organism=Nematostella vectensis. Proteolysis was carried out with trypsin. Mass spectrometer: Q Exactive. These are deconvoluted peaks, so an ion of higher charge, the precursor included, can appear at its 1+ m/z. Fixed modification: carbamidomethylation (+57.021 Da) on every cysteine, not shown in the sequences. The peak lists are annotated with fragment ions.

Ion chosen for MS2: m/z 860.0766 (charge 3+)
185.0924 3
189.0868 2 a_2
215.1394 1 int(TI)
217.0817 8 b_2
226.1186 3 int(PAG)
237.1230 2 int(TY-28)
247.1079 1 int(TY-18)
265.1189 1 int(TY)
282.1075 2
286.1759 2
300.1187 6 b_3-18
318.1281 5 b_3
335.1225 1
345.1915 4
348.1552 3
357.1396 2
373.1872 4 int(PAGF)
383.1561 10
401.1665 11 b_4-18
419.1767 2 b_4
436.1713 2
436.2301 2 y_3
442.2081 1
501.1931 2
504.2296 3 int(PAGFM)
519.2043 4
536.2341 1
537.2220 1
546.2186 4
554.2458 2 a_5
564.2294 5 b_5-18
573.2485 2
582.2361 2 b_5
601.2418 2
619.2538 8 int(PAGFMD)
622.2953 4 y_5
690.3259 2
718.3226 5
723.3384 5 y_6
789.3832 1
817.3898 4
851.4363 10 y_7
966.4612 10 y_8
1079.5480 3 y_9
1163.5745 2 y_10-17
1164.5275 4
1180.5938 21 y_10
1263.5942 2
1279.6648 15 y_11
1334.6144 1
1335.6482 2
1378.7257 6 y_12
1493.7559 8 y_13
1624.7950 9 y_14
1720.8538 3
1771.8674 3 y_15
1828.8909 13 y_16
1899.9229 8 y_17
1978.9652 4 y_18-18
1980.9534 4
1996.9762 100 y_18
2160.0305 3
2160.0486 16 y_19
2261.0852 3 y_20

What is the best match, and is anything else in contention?
TDTTYPAGFMDVVTIDKTGENFR
How sure: 99%

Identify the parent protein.
40S ribosomal protein S4 (NEMVEDRAFT_v1g173646, A7SRV8), residues 78 to 100.

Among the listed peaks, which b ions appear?
b2, b3, b4 and b5.

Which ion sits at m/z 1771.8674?
The peak at m/z 1771.8674 belongs to y_15, i.e. the last 15 residues (FMDVVTIDKTGENFR), charge 1+.

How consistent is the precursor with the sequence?
Calculation gives m/z 860.0758, hence an error of +0.9 ppm.